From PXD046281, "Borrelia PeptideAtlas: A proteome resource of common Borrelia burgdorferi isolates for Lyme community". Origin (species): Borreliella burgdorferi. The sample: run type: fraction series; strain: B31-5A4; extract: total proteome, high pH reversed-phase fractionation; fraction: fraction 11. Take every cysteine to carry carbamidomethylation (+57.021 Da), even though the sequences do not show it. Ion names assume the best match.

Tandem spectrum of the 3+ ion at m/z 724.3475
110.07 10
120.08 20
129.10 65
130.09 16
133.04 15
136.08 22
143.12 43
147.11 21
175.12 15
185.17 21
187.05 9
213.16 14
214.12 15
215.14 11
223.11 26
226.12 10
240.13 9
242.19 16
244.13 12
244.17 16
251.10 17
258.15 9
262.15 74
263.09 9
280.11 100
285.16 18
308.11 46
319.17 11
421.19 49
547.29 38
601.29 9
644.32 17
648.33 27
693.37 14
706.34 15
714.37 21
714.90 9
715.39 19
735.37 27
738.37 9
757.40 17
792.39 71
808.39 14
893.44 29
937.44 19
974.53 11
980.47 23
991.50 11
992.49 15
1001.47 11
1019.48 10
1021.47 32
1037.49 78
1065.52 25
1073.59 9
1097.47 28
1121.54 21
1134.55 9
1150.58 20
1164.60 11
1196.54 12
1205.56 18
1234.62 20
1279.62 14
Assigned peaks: y1 +R = 175.12, y2 +S = 262.15, y5 +GLD = 547.29, y6 +T = 648.33, y7 +S = 735.37, y8 +G = 792.39, y9 +T = 893.44, y10 +S = 980.47, y11 +G = 1037.49, y12 +I = 1150.58, y13 +E = 1279.62, b2 +CF = 308.11, b3 +L = 421.19, b8 = 1021.47, b9 +I = 1134.55, y11-H2O = 1019.48, a1 = 133.04, a2 = 280.11, int. LV-CO = 185.17, int. LV = 213.16, int. KE-H2O = 240.13, int. DK = 244.13, int. KE = 258.15, immonium F = 120.08
Putative IDs:
1. CFLVDKEEIGSTGSTGLDSR: 99%
Modified residues: only the fixed ones
Chemical formula: C90H147N25O35S
Precursor mass error: -0.2 ppm
Order taken from the database: C1-F2, V4-E7, G16-D18